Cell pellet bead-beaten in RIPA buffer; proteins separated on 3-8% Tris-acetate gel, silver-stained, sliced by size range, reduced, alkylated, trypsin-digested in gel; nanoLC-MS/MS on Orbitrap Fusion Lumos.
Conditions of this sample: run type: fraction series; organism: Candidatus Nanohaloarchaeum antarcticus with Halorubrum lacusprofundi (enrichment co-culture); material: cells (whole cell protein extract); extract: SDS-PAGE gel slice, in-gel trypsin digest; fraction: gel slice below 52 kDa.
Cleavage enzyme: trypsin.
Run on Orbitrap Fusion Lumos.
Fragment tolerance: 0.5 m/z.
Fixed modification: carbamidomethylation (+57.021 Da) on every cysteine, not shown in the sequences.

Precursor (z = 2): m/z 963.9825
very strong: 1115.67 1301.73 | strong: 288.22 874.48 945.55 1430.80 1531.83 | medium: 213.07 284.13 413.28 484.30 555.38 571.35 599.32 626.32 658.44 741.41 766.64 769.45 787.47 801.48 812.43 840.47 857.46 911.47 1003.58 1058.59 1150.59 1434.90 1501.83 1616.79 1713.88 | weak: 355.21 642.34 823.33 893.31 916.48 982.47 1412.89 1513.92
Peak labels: 1115.67 (y11), 1301.73 (y12), 945.55 (y9), 874.48 (y8), 1430.80 (y13), 288.22 (y2), 1058.59 (y10), 1713.88 (y16), 1501.83 (y14), 1616.79 (y15), 658.44 (y6), 857.46 (y8-17 or y16^2), 787.47 (y7), 812.43 (b8), 626.32 (b7), 769.45 (y7-18), 893.31 (y17^2), 642.34 (y12-18^2), 1412.89 (y13-18), 982.47 (b10)
Assignment: AAAPDAEWGLASEALADLR - 0.99
Mods: none; Formula: C84H131N23O29; Monoisotopic mass: 1925.9483 Da; Error: +1.1 ppm; Bonds covered: 13 of 18; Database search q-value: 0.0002; Observed mass: 1925.950 Da